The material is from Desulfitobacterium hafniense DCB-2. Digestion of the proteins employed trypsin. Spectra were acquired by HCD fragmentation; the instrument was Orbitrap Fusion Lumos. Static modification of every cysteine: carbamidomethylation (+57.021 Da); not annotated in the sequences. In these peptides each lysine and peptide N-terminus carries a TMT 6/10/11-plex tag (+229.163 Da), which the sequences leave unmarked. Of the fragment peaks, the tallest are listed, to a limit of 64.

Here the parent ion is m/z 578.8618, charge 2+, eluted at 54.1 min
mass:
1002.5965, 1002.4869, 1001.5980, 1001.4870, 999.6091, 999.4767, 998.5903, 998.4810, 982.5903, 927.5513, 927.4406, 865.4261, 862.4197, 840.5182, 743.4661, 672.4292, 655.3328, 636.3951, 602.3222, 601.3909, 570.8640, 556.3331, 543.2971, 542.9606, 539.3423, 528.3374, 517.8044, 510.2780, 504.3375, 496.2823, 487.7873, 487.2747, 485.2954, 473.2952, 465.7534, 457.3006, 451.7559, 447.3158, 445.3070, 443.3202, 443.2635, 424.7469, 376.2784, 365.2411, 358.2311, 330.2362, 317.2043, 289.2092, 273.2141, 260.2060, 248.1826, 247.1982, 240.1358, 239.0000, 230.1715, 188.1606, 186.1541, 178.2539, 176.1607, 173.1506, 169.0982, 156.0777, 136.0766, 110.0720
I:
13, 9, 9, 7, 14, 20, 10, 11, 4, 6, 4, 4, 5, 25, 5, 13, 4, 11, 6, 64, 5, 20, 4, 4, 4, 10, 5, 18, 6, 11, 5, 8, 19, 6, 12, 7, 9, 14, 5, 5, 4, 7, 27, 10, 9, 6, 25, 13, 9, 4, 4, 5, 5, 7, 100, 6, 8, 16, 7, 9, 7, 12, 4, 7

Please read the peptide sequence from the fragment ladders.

The precursor at m/z 578.8618, charge 2+, has a neutral mass of 1155.709 Da.

Series: y; read from: C-terminus; start: water plus a proton (19.018):
y1 376.2784: +357.2606 = K(+229.16)
y2 447.3158: +71.0374 = A
y3 504.3375: +57.0217 = G
y4 601.3909: +97.0534 = P
y5 672.4292: +71.0383 = A
y6 743.4661: +71.0369 = A
y7 840.5182: +97.0521 = P
The gap from the last y ion to the whole peptide (MH+) is 316.20, which corresponds to S with the terminal +229.16

b ladder as read from the N-terminus, with a proton (1.007) as the base:
b1 317.2043: +316.1970 = S with the terminal +229.16
b3 485.2954: +168.0911 = a gap that may be A + P (this step gives no order)
b4 556.3331: +71.0377 = A

Result: SPAAPGAK, 1155.702 Da (calculated).

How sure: 0.99
Peak assignments:
230.1715: cleaved tag
240.1358: internal-PAA
289.2092: a1
317.2043: b1
376.2784: y1
447.3158: y2
457.3006: a3
485.2954: b3
504.3375: y3
528.3374: a4
556.3331: b4
601.3909: y4
672.4292: y5
743.4661: y6
840.5182: y7